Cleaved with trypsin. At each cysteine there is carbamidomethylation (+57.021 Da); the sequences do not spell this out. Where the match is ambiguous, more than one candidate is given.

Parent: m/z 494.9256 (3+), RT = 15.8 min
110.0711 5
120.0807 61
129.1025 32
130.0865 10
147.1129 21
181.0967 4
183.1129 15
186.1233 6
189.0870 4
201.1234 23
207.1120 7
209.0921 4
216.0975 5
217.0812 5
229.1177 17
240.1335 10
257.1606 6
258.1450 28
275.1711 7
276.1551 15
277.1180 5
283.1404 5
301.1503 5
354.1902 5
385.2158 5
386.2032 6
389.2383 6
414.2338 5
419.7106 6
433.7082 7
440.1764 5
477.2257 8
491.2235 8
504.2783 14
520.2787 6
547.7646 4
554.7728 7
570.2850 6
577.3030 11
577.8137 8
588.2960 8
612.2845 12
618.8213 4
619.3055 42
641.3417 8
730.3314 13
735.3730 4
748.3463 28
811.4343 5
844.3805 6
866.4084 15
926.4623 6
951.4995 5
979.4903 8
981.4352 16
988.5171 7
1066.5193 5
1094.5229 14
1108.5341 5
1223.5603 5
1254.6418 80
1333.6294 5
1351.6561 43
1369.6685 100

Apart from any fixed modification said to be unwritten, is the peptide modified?
No modification to report.

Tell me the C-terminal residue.
K (lysine).

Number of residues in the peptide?
12 amino acid residues.

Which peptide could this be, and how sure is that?
LDTNIDREHIEK
Confidence: very high, 99%

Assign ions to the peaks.
y1 147.1129
y2 276.1551
y3 389.2383
y6 811.4343
y7 926.4623
y8++ 520.2787
y9++ 577.3030
y10 1254.6418
y11 1369.6685
b2 229.1177
b9 1094.5229
b9++ 547.7646
y1-H2O 129.1025
y1-NH3 130.0865
y2-H2O 258.1450
y10-H2O++ 618.8213
y10-NH3++ 619.3055
y11-H2O 1351.6561
a2 201.1234
a9 1066.5193
internal DT-CO 189.0870
internal TN 216.0975
internal DT 217.0812
internal IDR 385.2158
Imm-H 110.0711

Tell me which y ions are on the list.
y1, y2, y3, y6, y7, y8, y9, y10 and y11.

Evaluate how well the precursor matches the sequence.
The computed m/z is 494.9231; the error is therefore +5.1 ppm.

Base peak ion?
Ion: y11. m/z: 1369.6685. Corresponds to the last 11 residues (DTNIDREHIEK), charge 1+.